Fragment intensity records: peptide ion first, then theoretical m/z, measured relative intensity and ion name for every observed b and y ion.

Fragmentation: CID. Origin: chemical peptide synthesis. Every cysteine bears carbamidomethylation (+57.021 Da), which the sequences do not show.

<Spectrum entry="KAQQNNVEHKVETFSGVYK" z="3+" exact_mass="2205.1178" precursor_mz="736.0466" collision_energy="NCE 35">
<MZ>233.637 277.153 310.176 328.198 342.675 350.687 392.209 401.211 409.245 456.257 466.266 515.266 525.260 553.298 570.299 579.314 589.307 638.841 647.843 684.342 700.366 703.363 712.364 753.887 761.899 783.411 801.414 818.920 827.421 870.937 875.942 899.448 912.453 930.457 939.971 948.982 1004.000 1029.525 1030.513 1039.519 1049.512 1157.620 1177.607 1276.676 1294.679 1405.718 1423.722 1506.766 1522.790 1653.834 1750.876</MZ>
<intensity>1 1 15 3 1 1 1 1 3 2 6 1 26 12 6 23 72 35 46 7 17 45 9 6 5 11 27 10 11 7 11 19 54 62 33 64 20 100 84 80 30 20 1 1 5 1 2 1 1 1 1</intensity>
<annotation>"y4^2" "y5^2" "y2" "b3" "b6^2" "y6^2" "b7^2" "y7^2" "y3" "b4" "y4" "y9^2" "b9^2" "y5" "b5" "y10^2" "b10^2" "b11^2" "y11^2" "b6" "y6" "b12^2" "y12^2" "b13^2" "y13^2" "b7" "y7" "y14^2" "b14^2" "b15^2" "y15^2" "b16^2" "b8" "y8" "y16^2" "b17^2" "y17^2" "y9" "b18^2" "y18^2" "b9" "y10" "b10" "b11" "y11" "b12" "y12" "b13" "y13" "b14" "y15"</annotation>
</Spectrum>

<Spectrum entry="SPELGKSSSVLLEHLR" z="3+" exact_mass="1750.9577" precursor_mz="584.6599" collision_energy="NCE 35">
<MZ>175.119 185.092 213.135 277.656 288.203 314.135 334.198 350.187 390.740 393.703 425.262 427.219 437.219 440.274 483.790 484.240 486.753 527.306 543.295 554.305 570.822 599.838 612.335 634.870 663.380 664.359 667.389 699.367 719.922 732.888 780.473 784.444 786.399 789.430 832.970 873.431 879.541 966.573 972.500 1085.584 1140.637 1198.668 1327.710</MZ>
<intensity>5 9 3 3 8 19 13 2 24 3 36 17 5 7 6 10 6 9 15 88 20 6 8 16 84 17 100 6 78 16 53 46 3 15 4 6 4 3 28 16 3 2 1</intensity>
<annotation>"y1" "b2" "y3^2" "y4^2" "y2" "b3" "y5^2" "b7^2" "y6^2" "b8^2" "y3" "b4" "b9^2" "y7^2" "y8^2" "b5" "b10^2" "y9^2" "b11^2" "y4" "y10^2" "b12^2" "b6" "y11^2" "y12^2" "b13^2" "y5" "b7" "y13^2" "b14^2" "y6" "y14^2" "b8" "b15^2" "y15^2" "b9" "y7" "y8" "b10" "b11" "y10" "b12" "b13"</annotation>
</Spectrum>

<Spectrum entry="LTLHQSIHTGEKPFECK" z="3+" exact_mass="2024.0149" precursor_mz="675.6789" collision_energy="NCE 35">
<MZ>215.139 218.597 233.145 292.131 297.174 307.143 328.223 397.232 404.705 436.186 465.282 465.761 469.226 497.737 516.285 544.796 548.261 583.254 593.341 609.317 616.790 680.307 680.373 716.848 721.891 780.877 793.457 795.425 808.402 849.407 859.947 905.949 930.516 937.445 939.962 956.473 994.466 1031.563 1088.585 1095.514 1217.627 1232.573 1345.657 1345.722 1432.689 1560.748</MZ>
<intensity>4 1 1 3 1 41 1 2 5 3 22 22 1 6 8 5 34 7 17 21 18 21 21 46 2 62 12 6 17 100 91 57 18 5 24 8 22 3 1 15 4 3 2 2 1 1</intensity>
<annotation>"b2" "y3^2" "b4^2" "y4^2" "b5^2" "y2" "b3" "b7^2" "y6^2" "y3" "b4" "b8^2" "y7^2" "y8^2" "b9^2" "b10^2" "y9^2" "y4" "b5" "b11^2" "y10^2" "y5" "b6" "y12^2" "b13^2" "y13^2" "b7" "b14^2" "y6" "y14^2" "b15^2" "y15^2" "b8" "y7" "b16^2" "y16^2" "y8" "b9" "b10" "y9" "b11" "y10" "y11" "b12" "y12" "y13"</annotation>
</Spectrum>

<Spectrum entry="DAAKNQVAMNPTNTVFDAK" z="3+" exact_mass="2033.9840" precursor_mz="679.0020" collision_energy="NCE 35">
<MZ>218.150 258.108 290.160 314.656 333.177 364.190 386.203 397.706 399.709 448.230 465.229 480.245 496.756 500.246 522.251 553.777 570.777 579.314 619.298 621.301 628.305 654.816 680.361 704.350 727.373 728.846 768.380 778.380 794.404 798.410 825.401 851.914 889.449 895.452 909.428 924.967 929.451 944.947 992.505 1043.494 1106.548 1237.588 1308.625 1355.637</MZ>
<intensity>7 2 1 1 10 9 5 1 27 2 26 23 88 11 69 50 6 10 30 10 14 12 1 4 26 17 2 15 20 64 5 14 8 12 13 10 34 9 100 37 28 5 3 1</intensity>
<annotation>"y2" "b3" "y5^2" "b6^2" "y3" "b7^2" "b4" "y7^2" "b8^2" "y8^2" "b9^2" "y4" "y9^2" "b5" "b10^2" "y10^2" "b11^2" "y5" "y11^2" "b12^2" "b6" "y12^2" "y6" "y13^2" "b7" "b14^2" "y14^2" "b15^2" "y7" "b8" "y15^2" "b16^2" "y16^2" "y8" "b17^2" "y17^2" "b9" "b18^2" "y9" "b10" "y10" "y11" "y12" "b13"</annotation>
</Spectrum>

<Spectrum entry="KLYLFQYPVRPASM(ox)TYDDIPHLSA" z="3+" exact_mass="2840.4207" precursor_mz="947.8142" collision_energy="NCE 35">
<MZ>290.171 333.205 376.701 397.234 405.250 427.230 434.214 515.746 518.334 524.283 527.292 566.269 637.367 639.787 654.877 665.402 683.303 703.403 718.822 738.922 752.394 767.348 782.438 793.461 855.955 867.421 894.933 906.479 956.524 988.011 1024.991 1030.484 1045.524 1053.577 1089.020 1103.038 1131.532 1152.645 1159.580 1162.554 1208.106 1219.096 1276.636 1278.567 1300.628 1308.746 1333.178 1357.170 1365.599 1376.694 1405.799 1436.636 1476.836 1533.689 1563.868 1689.790 1710.904 1788.859 1885.911 1975.015</MZ>
<intensity>1 1 1 1 3 5 1 1 4 24 1 1 20 1 7 7 1 2 2 2 8 5 3 9 10 7 7 4 8 2 14 1 18 1 9 74 6 4 100 19 6 11 9 1 14 1 1 11 1 1 1 1 1 2 1 1 1 1 1 1</intensity>
<annotation>"y3" "b5^2" "y7^2" "b6^2" "b3" "y4" "y8^2" "y9^2" "b4" "y5" "b8^2" "y10^2" "y6" "y11^2" "b10^2" "b5" "y12^2" "b11^2" "y13^2" "b12^2" "y7" "y14^2" "b13^2" "b6" "b14^2" "y8" "y16^2" "b15^2" "b7" "b16^2" "y18^2" "y9" "b17^2" "b8" "y19^2" "b18^2" "y10" "b9" "b19^2" "y20^2" "b20^2" "y21^2" "b21^2" "y11" "y22^2" "b10" "b22^2" "y23^2" "y12" "b23^2" "b11" "y13" "b12" "y14" "b13" "y15" "b14" "y16" "y17" "b16"</annotation>
</Spectrum>